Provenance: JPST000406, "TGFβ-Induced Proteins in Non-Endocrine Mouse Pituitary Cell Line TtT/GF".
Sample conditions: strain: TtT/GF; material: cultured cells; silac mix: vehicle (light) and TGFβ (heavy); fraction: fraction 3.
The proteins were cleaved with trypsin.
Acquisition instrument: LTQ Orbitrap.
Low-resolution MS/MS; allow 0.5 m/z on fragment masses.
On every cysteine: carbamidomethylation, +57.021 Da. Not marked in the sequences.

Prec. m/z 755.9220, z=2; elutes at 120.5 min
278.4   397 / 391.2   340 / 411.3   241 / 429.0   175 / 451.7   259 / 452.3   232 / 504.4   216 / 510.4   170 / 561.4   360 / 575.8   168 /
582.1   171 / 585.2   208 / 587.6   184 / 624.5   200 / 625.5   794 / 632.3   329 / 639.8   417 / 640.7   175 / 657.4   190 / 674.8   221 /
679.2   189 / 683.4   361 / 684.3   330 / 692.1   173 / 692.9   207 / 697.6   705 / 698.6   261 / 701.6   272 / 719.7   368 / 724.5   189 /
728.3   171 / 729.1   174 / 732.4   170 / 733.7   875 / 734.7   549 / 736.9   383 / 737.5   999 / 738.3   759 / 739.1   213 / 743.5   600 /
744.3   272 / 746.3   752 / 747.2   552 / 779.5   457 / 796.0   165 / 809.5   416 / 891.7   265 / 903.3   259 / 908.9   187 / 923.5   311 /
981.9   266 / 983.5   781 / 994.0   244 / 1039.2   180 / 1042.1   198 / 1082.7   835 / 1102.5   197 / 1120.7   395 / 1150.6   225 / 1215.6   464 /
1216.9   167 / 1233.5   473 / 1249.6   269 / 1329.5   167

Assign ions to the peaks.
| m/z | ion |
|---|---|
| 1082.7 | y10 |
| 983.5 | y9 |
| 1233.5 | b12 |
| 1215.6 | b12-H2O |
| 779.5 | y7 |
| 278.4 | y2 |
| 1120.7 | b11 |
| 561.4 | y5 |
| 391.2 | y3 |
| 632.3 | y6 |
| 411.3 | b4-H2O |
| 504.4 | y4 |
| 585.2 | b6 |
| 1102.5 | b11-H2O |
| 429.0 | b4 |
| 510.4 | b5-H2O |
| 732.4 | b7 |

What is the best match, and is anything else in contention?
EEGIVGFFAGLIPR(+6.02) (prob. 0.99)

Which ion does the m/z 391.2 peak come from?
Peak at m/z 391.2, assigned y3: the last 3 residues (IPR), charge 1+.

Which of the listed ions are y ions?
y2, y3, y4, y5, y6, y7, y9 and y10.

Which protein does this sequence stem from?
Mitochondrial carrier homolog 2 (Mtch2, Q791V5), residues 172 to 185.